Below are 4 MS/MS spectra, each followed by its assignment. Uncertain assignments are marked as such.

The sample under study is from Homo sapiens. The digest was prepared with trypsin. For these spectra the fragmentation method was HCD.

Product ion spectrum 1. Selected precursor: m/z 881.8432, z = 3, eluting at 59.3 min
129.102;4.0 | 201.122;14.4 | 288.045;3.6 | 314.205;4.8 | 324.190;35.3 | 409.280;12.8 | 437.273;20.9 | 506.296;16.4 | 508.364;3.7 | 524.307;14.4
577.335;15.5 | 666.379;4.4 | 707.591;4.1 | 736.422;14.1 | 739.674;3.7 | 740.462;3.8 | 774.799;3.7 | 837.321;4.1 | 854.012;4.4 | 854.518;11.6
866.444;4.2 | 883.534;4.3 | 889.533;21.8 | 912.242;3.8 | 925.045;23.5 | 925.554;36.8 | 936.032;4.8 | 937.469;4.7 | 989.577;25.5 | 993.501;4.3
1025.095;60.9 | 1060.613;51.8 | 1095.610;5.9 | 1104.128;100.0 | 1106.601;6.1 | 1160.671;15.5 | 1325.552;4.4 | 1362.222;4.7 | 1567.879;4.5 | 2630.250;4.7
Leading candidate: [Gln->pyro-Glu]-QVLLSAAEAAEVILRVDNIIKAAPR
Confidence in the match: 0.90
Explained intensity: 82%
Measured neutral mass: 2642.508 Da
Fragment ions: y15^2 at 854.012; y16^2 at 889.533; y17^2 at 925.045; y18^2 at 989.577; y19^2 at 1025.095; y20^2 at 1060.613; y21^2 at 1104.128; y22^2 at 1160.671; b3 at 324.190; b4 at 437.273; b5 at 524.307; b7 at 666.379; y21-NH3^2 at 1095.610; b5-H2O at 506.296; b6-H2O at 577.335; a4 at 409.280; internal-LS at 201.122; internal-LLS at 314.205; y17^2 iso1 at 925.554

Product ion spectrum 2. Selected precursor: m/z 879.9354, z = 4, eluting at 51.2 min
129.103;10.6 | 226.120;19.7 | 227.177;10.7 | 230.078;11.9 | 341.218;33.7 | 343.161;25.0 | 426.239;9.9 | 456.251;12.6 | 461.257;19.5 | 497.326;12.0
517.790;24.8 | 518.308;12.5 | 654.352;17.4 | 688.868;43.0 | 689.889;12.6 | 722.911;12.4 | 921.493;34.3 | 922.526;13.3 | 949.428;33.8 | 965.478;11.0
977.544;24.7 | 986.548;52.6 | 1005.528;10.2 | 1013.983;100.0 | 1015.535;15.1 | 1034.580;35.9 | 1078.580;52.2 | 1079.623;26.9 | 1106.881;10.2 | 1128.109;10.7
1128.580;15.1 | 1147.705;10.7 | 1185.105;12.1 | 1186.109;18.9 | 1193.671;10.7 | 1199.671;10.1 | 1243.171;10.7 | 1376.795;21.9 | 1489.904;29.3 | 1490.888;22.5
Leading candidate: KPGYHAPVALLNDIPQSTEQYDPFAEHRPPK at M+1
Confidence in the match: 0.55
Measured neutral mass: 3515.712 Da (M+1 peak)
Fragment ions: y3 at 341.218; y9 at 1078.580; y17^2 at 1013.983; b9 at 921.493; b9^2 at 461.257; b10 at 1034.580; b10^2 at 517.790; b13^2 at 688.868; y1-H2O at 129.103; internal-PQ at 226.120; internal-LL at 227.177; internal-ND at 230.078; internal-LND at 343.161

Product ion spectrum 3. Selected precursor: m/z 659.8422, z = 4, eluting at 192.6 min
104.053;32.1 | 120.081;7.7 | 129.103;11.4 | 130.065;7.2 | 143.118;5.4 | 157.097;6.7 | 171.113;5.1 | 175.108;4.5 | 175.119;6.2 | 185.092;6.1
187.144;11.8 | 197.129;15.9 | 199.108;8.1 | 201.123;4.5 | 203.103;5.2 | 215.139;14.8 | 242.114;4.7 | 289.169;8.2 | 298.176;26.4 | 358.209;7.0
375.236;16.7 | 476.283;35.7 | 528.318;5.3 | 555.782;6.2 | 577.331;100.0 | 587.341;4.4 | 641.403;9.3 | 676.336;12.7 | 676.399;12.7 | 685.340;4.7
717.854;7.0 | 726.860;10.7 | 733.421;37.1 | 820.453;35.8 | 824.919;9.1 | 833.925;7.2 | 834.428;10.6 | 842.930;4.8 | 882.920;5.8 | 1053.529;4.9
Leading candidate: LTTPTYGDLNHLVSATMSGVTTSLR at M+1
Confidence in the match: 0.90
Explained intensity: 80%
Measured neutral mass: 2635.340 Da (M+1 peak)
Fragment ions: y1 at 175.119; y3 at 375.236; y4 at 476.283; y5 at 577.331; y5^2 at 289.169; y6 at 676.399; y7 at 733.421; y8 at 820.453; b2 at 215.139; b16^2 at 842.930; y3-NH3 at 358.209; b2-H2O at 197.129; b3-H2O at 298.176; b16-H2O^2 at 833.925; a2 at 187.144; internal-GV-CO at 129.103; internal-GV at 157.097; internal-TP-CO at 171.113; internal-TT-CO at 175.108; internal-TT-H2O at 185.092; internal-TP at 199.108; internal-VT at 201.123; internal-TT at 203.103; imm M at 104.053; b16-H2O^2 iso1 at 834.428

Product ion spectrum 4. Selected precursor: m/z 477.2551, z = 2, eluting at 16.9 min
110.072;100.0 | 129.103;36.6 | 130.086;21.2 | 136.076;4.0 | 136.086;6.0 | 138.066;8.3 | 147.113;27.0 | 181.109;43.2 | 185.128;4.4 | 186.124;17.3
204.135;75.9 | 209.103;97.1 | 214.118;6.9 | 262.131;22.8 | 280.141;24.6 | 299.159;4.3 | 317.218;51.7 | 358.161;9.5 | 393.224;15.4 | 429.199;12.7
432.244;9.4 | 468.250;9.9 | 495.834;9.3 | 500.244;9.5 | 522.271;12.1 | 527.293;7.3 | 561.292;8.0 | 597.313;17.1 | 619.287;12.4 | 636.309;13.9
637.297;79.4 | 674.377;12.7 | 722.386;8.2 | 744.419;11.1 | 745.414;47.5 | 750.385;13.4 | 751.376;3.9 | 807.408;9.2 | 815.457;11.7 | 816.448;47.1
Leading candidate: HAALQ[Deamidated]DIGK
Confidence in the match: 0.99
Explained intensity: 88%
Measured neutral mass: 952.496 Da
Fragment ions: y1 at 147.113; y2 at 204.135; y3 at 317.218; y4 at 432.244; y5 at 561.292; y6 at 674.377; y7 at 745.414; y8 at 816.448; b2 at 209.103; b3 at 280.141; b4 at 393.224; b5 at 522.271; b6 at 637.297; b7 at 750.385; b8 at 807.408; y1-H2O at 129.103; y1-NH3 at 130.086; y2-H2O at 186.124; b3-H2O at 262.131; b6-H2O at 619.287; a2 at 181.109; a7 at 722.386; precursor-H2O^2 at 468.250; internal-AL at 185.128; internal-LQ[Deamidated]D at 358.161; internal-ALQ[Deamidated]D at 429.199; imm H at 110.072